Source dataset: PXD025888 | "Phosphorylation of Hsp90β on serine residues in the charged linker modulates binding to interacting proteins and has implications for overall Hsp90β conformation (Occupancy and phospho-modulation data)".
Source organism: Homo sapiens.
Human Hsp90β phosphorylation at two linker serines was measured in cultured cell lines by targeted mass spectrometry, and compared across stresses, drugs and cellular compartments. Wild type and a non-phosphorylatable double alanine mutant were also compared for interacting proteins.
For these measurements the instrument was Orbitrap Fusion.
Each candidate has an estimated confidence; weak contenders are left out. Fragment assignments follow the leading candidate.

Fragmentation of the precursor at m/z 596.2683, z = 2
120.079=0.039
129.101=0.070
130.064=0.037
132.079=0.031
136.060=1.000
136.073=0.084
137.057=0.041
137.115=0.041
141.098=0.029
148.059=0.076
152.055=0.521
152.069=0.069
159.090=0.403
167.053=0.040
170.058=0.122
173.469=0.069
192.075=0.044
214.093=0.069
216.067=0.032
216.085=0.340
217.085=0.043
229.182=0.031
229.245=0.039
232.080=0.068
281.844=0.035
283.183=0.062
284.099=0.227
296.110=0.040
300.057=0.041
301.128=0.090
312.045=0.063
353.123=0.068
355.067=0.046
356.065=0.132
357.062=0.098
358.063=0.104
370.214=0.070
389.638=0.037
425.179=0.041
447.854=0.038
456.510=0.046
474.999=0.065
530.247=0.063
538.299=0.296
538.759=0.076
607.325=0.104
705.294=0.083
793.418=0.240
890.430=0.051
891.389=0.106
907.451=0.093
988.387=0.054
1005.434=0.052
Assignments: y3+ = 283.183; y4+ = 370.214; y6+ = 538.299; y7+ = 705.294; y9+ = 891.389; y10+ = 1005.434; b2+ = 301.128; y1-H2O+ = 137.115; y7-H3PO4+ = 607.325; y9-H3PO4+ = 793.418; y10-H3PO4+ = 907.451; y10-NH3+ = 988.387; b2-NH3+ = 284.099; immonium W = 159.090
Match: WNSVS(+79.97)PASAGK(+8.01) - 0.99
Formula: C42[13C]6H75N12[15N]2O19P | Mass error: +0.7 ppm | Intensity explained: 33% | Bond coverage: 6 of 10 | Protein's organism: Homo sapiens | Neutral mass: 1190.522 Da | Residues the ladder does not order: S3-V4, P6-A7, A9-K11